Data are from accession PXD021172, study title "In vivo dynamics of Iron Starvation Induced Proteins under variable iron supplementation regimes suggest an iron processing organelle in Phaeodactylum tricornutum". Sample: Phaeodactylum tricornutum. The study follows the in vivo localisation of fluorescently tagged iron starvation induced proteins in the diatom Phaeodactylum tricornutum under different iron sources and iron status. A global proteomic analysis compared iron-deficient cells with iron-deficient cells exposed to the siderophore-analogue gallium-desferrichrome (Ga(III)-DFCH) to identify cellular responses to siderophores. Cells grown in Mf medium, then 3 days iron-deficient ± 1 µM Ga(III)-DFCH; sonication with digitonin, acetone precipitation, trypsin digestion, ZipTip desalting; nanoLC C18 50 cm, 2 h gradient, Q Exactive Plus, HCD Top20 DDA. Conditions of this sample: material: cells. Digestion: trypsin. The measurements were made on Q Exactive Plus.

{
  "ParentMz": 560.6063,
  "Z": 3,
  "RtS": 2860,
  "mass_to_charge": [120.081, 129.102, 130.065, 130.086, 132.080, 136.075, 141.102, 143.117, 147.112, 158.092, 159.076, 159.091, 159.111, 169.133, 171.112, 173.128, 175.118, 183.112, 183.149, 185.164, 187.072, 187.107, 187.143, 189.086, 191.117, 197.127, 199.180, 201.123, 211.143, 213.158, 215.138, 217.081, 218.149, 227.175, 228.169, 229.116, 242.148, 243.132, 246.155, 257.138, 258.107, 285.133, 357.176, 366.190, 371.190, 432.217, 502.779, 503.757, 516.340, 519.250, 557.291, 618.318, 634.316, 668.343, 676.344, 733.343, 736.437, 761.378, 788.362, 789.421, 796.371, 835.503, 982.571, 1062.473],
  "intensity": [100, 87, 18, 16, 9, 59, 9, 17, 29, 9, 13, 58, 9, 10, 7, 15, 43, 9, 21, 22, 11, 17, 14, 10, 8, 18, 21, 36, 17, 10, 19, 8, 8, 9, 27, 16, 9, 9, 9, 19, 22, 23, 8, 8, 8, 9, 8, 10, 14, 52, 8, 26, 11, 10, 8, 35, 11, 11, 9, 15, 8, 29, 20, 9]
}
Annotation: 120.08 immonium F | 158.09 y1-17 | 159.09 immonium W | 175.12 y1 | 246.16 y2 | 432.22 y3 | 519.25 y4 | 557.29 b5 | 618.32 y5 | 733.34 y6 | 761.38 b7
Putative peptide: KLADEFGWDVSE[Carbamidomethyl]AR [good]
Modified residues: carbamidomethylation on E12
Elemental formula: C74H110N20O25
Monoisotopic mass: 1678.7951 Da
Explained intensity: 29%
Bonds covered: 8 of 13
Protein: Tr-type G domain-containing protein (PTTT1_LOCUS10886, A0A8J9X1A3)
Position in protein: 525-538
Neutral mass: 1678.797 Da